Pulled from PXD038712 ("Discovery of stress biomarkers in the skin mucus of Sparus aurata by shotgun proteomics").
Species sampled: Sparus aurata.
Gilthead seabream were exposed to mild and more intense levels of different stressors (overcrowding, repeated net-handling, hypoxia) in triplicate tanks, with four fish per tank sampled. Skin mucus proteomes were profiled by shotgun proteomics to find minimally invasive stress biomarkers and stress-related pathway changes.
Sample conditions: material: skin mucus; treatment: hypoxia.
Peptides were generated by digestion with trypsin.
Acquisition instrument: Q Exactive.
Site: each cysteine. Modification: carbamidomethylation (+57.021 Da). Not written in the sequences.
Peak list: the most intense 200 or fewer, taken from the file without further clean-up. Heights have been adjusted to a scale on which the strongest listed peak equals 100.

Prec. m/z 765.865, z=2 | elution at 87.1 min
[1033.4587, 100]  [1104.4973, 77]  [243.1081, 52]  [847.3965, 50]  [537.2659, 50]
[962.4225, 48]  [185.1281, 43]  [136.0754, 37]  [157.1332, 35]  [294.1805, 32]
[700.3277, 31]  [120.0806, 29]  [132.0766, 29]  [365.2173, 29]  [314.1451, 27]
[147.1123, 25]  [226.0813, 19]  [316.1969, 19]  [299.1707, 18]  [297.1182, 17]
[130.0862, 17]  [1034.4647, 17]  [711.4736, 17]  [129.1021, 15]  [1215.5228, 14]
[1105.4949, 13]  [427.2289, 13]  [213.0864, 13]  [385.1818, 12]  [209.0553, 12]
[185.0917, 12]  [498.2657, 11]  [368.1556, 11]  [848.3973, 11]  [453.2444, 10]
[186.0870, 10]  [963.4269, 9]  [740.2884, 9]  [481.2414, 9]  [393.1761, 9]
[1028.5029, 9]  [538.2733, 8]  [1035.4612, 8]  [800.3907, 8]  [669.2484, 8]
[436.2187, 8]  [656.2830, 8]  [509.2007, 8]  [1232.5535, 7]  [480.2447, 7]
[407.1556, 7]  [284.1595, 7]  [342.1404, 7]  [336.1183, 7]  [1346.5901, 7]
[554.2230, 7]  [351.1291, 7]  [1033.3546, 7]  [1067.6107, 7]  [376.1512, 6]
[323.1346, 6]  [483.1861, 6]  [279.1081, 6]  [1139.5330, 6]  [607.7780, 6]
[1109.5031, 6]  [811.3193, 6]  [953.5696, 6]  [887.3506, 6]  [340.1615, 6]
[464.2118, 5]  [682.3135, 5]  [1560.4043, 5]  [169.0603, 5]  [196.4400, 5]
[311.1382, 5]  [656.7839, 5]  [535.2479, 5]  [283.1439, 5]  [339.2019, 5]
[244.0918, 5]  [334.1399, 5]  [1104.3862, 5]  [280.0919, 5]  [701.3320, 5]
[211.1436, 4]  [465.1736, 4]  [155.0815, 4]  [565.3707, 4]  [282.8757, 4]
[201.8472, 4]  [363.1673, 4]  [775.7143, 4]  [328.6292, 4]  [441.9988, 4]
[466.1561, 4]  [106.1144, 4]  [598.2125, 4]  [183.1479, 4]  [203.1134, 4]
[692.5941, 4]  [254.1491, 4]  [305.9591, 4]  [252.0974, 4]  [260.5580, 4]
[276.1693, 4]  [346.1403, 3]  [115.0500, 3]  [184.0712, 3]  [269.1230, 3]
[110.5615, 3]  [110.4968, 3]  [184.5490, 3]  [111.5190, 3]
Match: LANQAADFYGDAFK
Assignment confidence: very high
Mods: none
Formula: C70H99N17O22
Monoisotopic mass: 1529.7151 Da
Matched intensity: 66%
Species: Sparus aurata
Order taken from the database: L1-A2
Fragment assignments:
imm(F)	120.0806
y1-H2O	129.1021
y1-NH3	130.0862
imm(Y)	136.0754
y1	147.1123
a2	157.1332
b2	185.1281
AN internal	186.0870
NQ internal	243.1081
GDA internal	244.0918
y2-H2O	276.1693
FY-CO internal	283.1439
y2	294.1805
b3	299.1707
FY internal	311.1382
ANQ internal	314.1451
ADF internal	334.1399
YGD internal	336.1183
y3	365.2173
ANQA internal	385.1818
YGDA internal	407.1556
b4	427.2289
y4	480.2447
b5-NH3	481.2414
DFYG internal	483.1861
b5	498.2657
y5	537.2659
y5 isotope	538.2733
y11-H2O^2	607.7780
y6-H2O	682.3135
y6	700.3277
y6 isotope	701.3320
y7	847.3965
y7 isotope	848.3973
y8	962.4225
y8 isotope	963.4269
y9	1033.4587
y9 isotope	1034.4647
y9 2nd isotope	1035.4612
y10	1104.4973
y10 isotope	1105.4949
y11-NH3	1215.5228
y11	1232.5535
y12	1346.5901